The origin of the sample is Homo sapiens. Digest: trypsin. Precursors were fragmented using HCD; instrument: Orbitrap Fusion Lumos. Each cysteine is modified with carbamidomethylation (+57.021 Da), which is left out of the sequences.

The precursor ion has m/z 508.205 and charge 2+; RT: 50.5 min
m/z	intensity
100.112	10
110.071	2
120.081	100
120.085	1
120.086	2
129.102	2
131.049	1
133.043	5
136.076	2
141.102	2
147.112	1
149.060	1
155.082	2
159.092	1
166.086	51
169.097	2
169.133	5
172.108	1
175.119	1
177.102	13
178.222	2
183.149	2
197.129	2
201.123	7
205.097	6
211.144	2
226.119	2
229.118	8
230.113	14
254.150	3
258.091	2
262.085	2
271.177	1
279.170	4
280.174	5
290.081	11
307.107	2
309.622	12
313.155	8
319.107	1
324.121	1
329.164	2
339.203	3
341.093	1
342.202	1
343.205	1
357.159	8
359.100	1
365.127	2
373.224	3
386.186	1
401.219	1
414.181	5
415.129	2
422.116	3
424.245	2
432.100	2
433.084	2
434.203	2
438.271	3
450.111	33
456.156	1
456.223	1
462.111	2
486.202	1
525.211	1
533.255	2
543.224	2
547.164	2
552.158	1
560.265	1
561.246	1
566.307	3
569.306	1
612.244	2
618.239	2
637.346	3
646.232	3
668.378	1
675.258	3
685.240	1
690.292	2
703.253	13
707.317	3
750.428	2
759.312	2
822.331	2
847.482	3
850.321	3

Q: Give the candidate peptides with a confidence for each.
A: CECPVGFF - 98%

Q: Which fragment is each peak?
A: 120.081 -> F immonium, 133.043 -> a1, 166.086 -> y1, 169.133 -> int. PV-28, 177.102 -> int. GF-28, 197.129 -> int. PV, 205.097 -> int. GF, 254.150 -> int. PVG, 258.091 -> int. CP, 262.085 -> a2, 290.081 -> b2, 313.155 -> y2, 357.159 -> int. CPV, 401.219 -> int. PVGF, 414.181 -> int. CPVG, 422.116 -> a3, 432.100 -> b3-18, 450.111 -> b3, 486.202 -> int. ECPV, 547.164 -> b4, 618.239 -> a5, 646.232 -> b5, 675.258 -> a6, 685.240 -> b6-18, 703.253 -> b6, 822.331 -> a7, 850.321 -> b7

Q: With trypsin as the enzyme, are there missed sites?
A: No missed sites.

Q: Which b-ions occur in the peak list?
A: b2, b3, b4, b5, b6 and b7.

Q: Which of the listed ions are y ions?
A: y1 and y2.